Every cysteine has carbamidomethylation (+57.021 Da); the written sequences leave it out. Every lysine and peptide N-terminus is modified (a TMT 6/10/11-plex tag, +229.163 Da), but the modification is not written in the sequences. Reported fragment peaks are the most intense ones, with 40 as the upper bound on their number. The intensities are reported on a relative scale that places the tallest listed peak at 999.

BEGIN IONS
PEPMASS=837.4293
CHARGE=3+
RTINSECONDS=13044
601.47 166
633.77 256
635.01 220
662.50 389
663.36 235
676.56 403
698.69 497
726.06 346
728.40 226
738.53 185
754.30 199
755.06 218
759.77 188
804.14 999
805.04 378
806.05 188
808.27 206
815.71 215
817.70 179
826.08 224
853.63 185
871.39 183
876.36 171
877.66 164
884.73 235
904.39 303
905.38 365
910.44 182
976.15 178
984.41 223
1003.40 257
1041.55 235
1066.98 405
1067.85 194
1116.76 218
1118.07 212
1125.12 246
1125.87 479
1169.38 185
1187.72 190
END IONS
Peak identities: y6+ (676.56); y8+ (904.39); y9+ (1003.40); y10+ (1116.76); y11+ (1187.72); b5+ (871.39); b6+ (984.41); b7+ (1041.55); b10++ (662.50); b12++ (754.30); b13++ (804.14); b19++ (1125.12)
Putative peptide: T(ph)PESFLGPNAALVDLDSLVSR (moderate); or TPES(ph)FLGPNAALVDLDSLVSR (very weak)
These differ only in where the modification sits.
From protein: Epsin-1 (Epn1, Q80VP1)
Residues: 469-489
Organism: Mus musculus
Observed mass: 2509.266 Da

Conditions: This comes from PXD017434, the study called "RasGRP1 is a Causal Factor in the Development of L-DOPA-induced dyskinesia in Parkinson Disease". Species sampled: Mus musculus. Conditions of this sample: material: striatum; treatment: L-DOPA; extract: phosphopeptide enrichment (Fe-NTA). Digestion was done with trypsin. Acquisition: CID on Orbitrap Fusion. Fragment tolerance: 0.5 m/z.